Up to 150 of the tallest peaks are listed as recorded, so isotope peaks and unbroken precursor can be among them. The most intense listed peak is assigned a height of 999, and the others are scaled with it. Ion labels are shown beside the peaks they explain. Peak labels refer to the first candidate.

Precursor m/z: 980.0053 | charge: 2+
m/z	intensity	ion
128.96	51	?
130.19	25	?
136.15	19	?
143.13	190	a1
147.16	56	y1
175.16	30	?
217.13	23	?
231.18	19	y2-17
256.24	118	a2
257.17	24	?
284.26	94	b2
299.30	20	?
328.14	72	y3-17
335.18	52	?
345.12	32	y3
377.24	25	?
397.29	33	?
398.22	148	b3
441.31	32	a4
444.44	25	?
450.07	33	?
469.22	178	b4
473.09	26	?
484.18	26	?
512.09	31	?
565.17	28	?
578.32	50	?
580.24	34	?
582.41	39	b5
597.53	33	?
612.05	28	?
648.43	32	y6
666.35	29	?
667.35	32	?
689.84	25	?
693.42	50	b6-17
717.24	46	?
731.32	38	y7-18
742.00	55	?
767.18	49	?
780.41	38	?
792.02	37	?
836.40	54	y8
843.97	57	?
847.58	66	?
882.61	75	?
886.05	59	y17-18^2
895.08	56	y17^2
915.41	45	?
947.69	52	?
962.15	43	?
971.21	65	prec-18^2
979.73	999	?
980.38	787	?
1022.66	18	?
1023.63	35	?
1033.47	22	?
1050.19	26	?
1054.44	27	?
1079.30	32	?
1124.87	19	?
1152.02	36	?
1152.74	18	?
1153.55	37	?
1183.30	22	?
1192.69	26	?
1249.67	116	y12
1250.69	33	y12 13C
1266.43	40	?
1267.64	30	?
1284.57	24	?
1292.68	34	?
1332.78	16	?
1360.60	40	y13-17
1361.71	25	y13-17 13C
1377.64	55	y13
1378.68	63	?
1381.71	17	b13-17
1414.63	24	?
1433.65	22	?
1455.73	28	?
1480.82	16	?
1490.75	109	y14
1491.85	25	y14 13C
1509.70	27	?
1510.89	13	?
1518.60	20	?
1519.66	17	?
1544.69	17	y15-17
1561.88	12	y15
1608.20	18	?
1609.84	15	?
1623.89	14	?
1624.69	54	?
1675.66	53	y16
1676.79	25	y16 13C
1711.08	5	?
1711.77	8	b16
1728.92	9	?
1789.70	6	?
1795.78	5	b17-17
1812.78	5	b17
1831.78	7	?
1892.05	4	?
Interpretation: [+57.0215]-ILNALQGNEISTSTDPTK
Certainty: 85%
Elemental formula: C82H139N23O32 | Calculated monoisotopic mass: 1957.9956 Da | Error: +0.2 ppm | Protein match: Apolipoprotein Bb, tandem duplicate 1 isoform X1 (apobb.1, A0A8M2B7H0) | Location: 596-613

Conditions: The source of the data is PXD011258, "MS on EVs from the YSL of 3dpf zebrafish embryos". This sample is of Danio rerio origin. Conditions of this sample: material: extracellular vesicles. The sample was digested using trypsin. Instrument: LTQ Orbitrap; fragmentation: HCD. Fragments were measured at unit resolution, so match them within 0.5 m/z.